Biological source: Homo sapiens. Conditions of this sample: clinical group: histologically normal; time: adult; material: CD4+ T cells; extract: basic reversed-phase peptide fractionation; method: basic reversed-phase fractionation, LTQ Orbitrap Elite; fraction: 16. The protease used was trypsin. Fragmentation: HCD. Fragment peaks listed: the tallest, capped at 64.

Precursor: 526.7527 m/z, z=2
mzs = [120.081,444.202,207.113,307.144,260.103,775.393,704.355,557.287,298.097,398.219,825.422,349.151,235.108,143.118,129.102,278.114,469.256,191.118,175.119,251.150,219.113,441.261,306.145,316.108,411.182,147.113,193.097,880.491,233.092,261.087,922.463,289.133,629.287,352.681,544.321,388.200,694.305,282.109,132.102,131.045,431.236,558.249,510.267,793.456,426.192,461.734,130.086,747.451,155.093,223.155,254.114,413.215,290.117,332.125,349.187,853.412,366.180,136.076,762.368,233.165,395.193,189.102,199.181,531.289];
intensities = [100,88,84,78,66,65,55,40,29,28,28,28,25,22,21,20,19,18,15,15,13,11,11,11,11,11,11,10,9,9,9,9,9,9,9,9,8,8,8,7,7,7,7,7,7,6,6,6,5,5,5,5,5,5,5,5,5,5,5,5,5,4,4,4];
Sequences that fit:
- [Carbamyl]-SFAFLHC[Carbamidomethyl]K (confidence 99%)
Formula: C48H69N13O12S; Monoisotopic mass: 1051.4909 Da; Matched intensity: 68%; Observed mass: 1051.491 Da; Order not fixed by the main ion series: none
Assignments: 120.081 F immonium; 444.202 y3; 307.144 y2; 260.103 b2-H2O; 775.393 y6; 704.355 y5; 557.287 y4; 298.097 HC[Carbamidomethyl] internal; 398.219 FLH internal; 349.151 b3; 129.102 y1-H2O; 278.114 b2; 469.256 AFLH internal; 191.118 FA-CO internal; 251.150 LH internal; 219.113 FA internal; 411.182 LHC[Carbamidomethyl] internal; 147.113 y1; 922.463 y7; 289.133 y2-H2O; 352.681 y5^2; 388.200 y6^2; 131.045 b1; 558.249 FLHC[Carbamidomethyl] internal; 426.192 y3-H2O; 461.734 y7^2; 130.086 y1-NH3; 223.155 LH-CO internal; 290.117 y2-NH3; 366.180 FAF internal